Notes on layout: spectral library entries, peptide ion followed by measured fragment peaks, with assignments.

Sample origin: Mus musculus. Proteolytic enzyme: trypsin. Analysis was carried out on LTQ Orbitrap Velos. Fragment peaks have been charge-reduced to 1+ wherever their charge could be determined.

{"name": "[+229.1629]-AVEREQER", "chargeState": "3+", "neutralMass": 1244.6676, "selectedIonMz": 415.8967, "peaks": [[102.055,25,"imm(E)"],[112.087,18,"imm(R-NH3)"],[175.119,57,"y1"],[246.156,11],[301.207,22,"b1"],[344.976,11],[345.976,12],[400.276,43,"b2"],[407.734,10,"b5++"],[432.219,18,"y3"],[471.765,19,"b6++"],[529.317,23,"b3"],[561.264,26,"y4"],[685.422,11,"b4"],[700.337,19,"y5-NH3"],[717.364,18,"y5"],[1043.568,23,"a7"],[1071.563,37,"b7"],[1088.554,156],[1245.324,17],[1245.402,14],[1245.673,999,"p"]]}
Assignment confidence: near certain

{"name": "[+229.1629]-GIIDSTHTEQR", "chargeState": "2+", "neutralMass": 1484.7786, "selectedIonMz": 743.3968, "peaks": [[110.072,422,"imm(H)"],[112.087,27,"imm(R-NH3)"],[158.093,50,"y1-NH3"],[175.119,302,"y1"],[186.152,26],[188.160,47],[221.103,26,"int(TH-H2O)"],[230.171,289,"intact tag"],[239.115,73,"int(TH)"],[259.198,51,"a1"],[269.123,29],[286.151,58,"y2-NH3"],[287.193,262,"b1"],[303.179,322,"y2"],[372.282,208,"a2"],[376.280,50],[390.673,43],[390.714,196],[391.889,37],[400.276,217,"b2"],[432.213,26],[463.266,35],[477.267,74,"b7++"],[496.222,27],[504.795,35],[505.778,36],[513.362,73,"b3"],[518.784,81,"b8-H2O++"],[527.790,48,"b8++"],[533.269,48,"y4"],[569.307,27],[583.305,46,"b9-H2O++"],[628.391,387,"b4"],[645.410,32],[653.309,50,"y5-NH3"],[670.326,42,"y5"],[715.419,100,"b5"],[716.434,25],[734.401,63,"p-H2O++"],[771.383,30,"y6"],[788.470,67,"a6"],[798.456,73,"b6-H2O"],[798.747,28],[814.388,37],[816.471,243,"b6"],[841.405,30],[858.409,489,"y7"],[925.530,43,"a7"],[953.533,63,"b7"],[973.424,66],[974.457,35],[1082.512,30],[1086.521,151,"y9"],[1183.619,26,"b9"],[1256.630,84],[1283.618,56],[1310.653,149],[1312.630,97],[1328.663,999],[1332.712,30],[1421.208,24],[1441.759,31],[1468.753,47],[1485.792,596,"p"]]}
Assignment confidence: near certain

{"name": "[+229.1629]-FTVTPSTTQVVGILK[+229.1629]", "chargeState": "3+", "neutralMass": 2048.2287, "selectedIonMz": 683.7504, "peaks": [[101.072,83,"imm(Q)"],[108.916,51],[123.684,48],[138.363,63],[140.881,56],[184.481,66],[185.096,73,"int(PS)"],[198.793,47],[198.803,42],[206.773,47],[230.118,99,"int(TQ)"],[230.173,83,"intact tag"],[264.515,46],[287.396,49],[297.123,116],[329.777,46],[351.172,77],[360.193,57],[376.283,366,"y1"],[457.158,56],[466.409,44],[489.368,634,"y2"],[515.242,93],[526.420,56],[577.366,140,"b3"],[578.826,74],[579.320,87],[580.811,88],[584.305,286],[587.828,113],[602.456,121,"y3"],[616.329,68],[621.398,56],[655.378,183],[659.476,979,"y4"],[678.415,999,"b4"],[724.414,70],[754.867,48],[758.548,676,"y5"],[781.011,65],[857.618,103,"y6"],[862.498,170,"b6"],[945.526,77],[945.546,90,"b7-H2O"],[960.205,58],[963.541,278],[1028.586,200],[1046.591,224,"b8-H2O"],[1064.600,89,"b8"],[1163.225,60],[1192.680,121],[1193.653,124],[1291.737,189,"b10"],[1345.742,52],[1508.782,51],[1986.264,65]]}
Assignment confidence: near certain

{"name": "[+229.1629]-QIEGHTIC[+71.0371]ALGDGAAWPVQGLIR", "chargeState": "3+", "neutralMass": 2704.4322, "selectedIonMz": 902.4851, "peaks": [[110.071,60,"imm(H)"],[159.092,66,"imm(W)"],[175.119,61,"y1"],[218.095,25,"int(C[+71.0371]A-CO)"],[246.091,42,"int(C[+71.0371]A)"],[358.228,40,"b1"],[359.178,44,"int(IC[+71.0371]A)"],[458.310,66,"y4"],[482.777,51],[530.293,26],[565.808,55],[568.803,30],[582.803,25,"b8-H2O++"],[583.311,32],[586.368,72,"y5"],[600.357,71,"b3"],[605.310,27],[613.840,29],[618.323,33,"b9-H2O++"],[657.377,118,"b4"],[685.439,38,"y6"],[766.445,136,"a5"],[770.907,31],[782.490,993,"y7"],[794.436,337,"b5"],[819.934,39],[820.420,47],[849.480,69],[851.459,86],[860.946,47],[867.488,87,"a6"],[877.475,291,"b6-H2O"],[895.487,667,"b6"],[896.822,37],[940.993,36],[962.563,45],[968.570,426,"y8"],[980.578,65,"a7"],[990.557,197,"b7-H2O"],[1008.570,405,"b7"],[1039.607,437,"y9"],[1077.591,216],[1110.652,77,"y10"],[1111.629,32],[1148.628,352],[1154.620,139,"a8"],[1167.663,444,"y11"],[1169.652,30],[1182.616,363,"b8"],[1253.654,401,"b9"],[1282.693,256,"y12"],[1338.734,52,"a10"],[1339.713,999,"y13"],[1366.735,196,"b10"],[1423.752,50,"b11"],[1452.800,366,"y14"],[1523.838,224,"y15"],[1538.784,168,"b12"],[1577.819,26],[1595.810,225,"b13"],[1666.845,244,"b14"],[1697.876,285,"y16"],[1737.882,229,"b15"],[1811.002,25]]}
Assignment confidence: near certain

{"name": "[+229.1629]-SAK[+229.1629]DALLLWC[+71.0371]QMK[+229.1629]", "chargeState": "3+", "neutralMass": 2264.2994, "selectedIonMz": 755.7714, "peaks": [[108.263,43],[148.426,39],[157.985,45],[159.094,73,"imm(W)"],[168.965,50],[177.350,46],[180.927,42],[191.695,48],[230.176,76,"intact tag"],[256.151,60],[310.848,51],[376.283,113,"y1"],[406.207,53],[498.275,50],[507.328,110,"y2"],[621.913,47],[635.378,97,"y3"],[636.939,48],[657.303,56],[750.128,59],[750.435,50],[762.145,59],[809.432,281,"y4"],[860.539,118,"b4"],[995.508,319,"y5"],[1019.083,58],[1044.663,186,"b6"],[1108.594,117,"y6"],[1157.750,349,"b7"],[1270.801,56,"b8"],[1270.834,335],[1456.914,117,"b9"],[1509.955,313],[1690.739,50],[2108.227,287],[2265.352,999,"p"]]}
Assignment confidence: near certain